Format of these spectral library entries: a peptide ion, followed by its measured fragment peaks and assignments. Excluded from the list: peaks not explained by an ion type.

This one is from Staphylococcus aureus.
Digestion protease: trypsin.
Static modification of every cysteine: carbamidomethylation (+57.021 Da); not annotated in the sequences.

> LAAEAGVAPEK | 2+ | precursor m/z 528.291
<peaks>
84.0811/79 (imm K-NH3)
86.0970/999 (imm L/I)
102.0555/44 (imm E)
115.0868/42 (int. AA-CO)
129.1024/234 (y1-H2O+)
130.0864/30 (y1-NH3+)
143.0817/108 (int. AA)
147.1129/126 (y1+)
157.1337/716 (a2+)
169.0971/26 (int. AP)
173.0925/109 (int. AE-CO)
185.1287/878 (b2+)
201.0871/212 (int. AE)
227.1030/92 (int. PE)
228.1350/35 (int. AGV)
256.1656/222 (b3+)
258.1447/32 (y2-H2O+)
272.1246/195 (int. AAE)
276.1548/36 (y2+)
298.1395/35 (int. APE)
299.1711/25 (int. AGVA)
343.1612/72 (int. AAEA)
355.1969/61 (y3-H2O+)
357.1747/27 (int. EAGV)
357.2137/45 (a4+)
373.2081/796 (y3+)
385.2075/66 (b4+)
426.2350/20 (y4-H2O+)
444.2454/331 (y4+)
543.3151/37 (y5+)
600.3364/344 (y6+)
671.3729/462 (y7+)
782.4028/43 (y8-H2O+)
800.4153/213 (y8+)
871.4536/480 (y9+)
942.4887/170 (y10+)
</peaks>
P(correct): 99%

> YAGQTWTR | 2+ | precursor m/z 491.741
<peaks>
74.0609/12 (imm T)
84.0452/22 (imm Q-NH3)
101.0714/40 (imm Q)
112.0874/21 (imm R-NH3)
129.0662/21 (int. AG)
136.0760/999 (imm Y)
158.0931/19 (y1-NH3+)
175.1193/102 (y1+)
186.0872/31 (int. GQ)
207.1132/552 (a2+)
235.1081/228 (b2+)
259.1413/21 (y2-NH3+)
276.1692/41 (y2+)
288.1335/12 (int. TW)
292.1293/25 (b3+)
337.1738/17 (y5-H2O++)
462.2462/60 (y3+)
563.2931/136 (y4+)
674.3285/15 (y5-NH3+)
691.3522/31 (y5+)
748.3751/410 (y6+)
819.4122/197 (y7+)
</peaks>
P(correct): 99%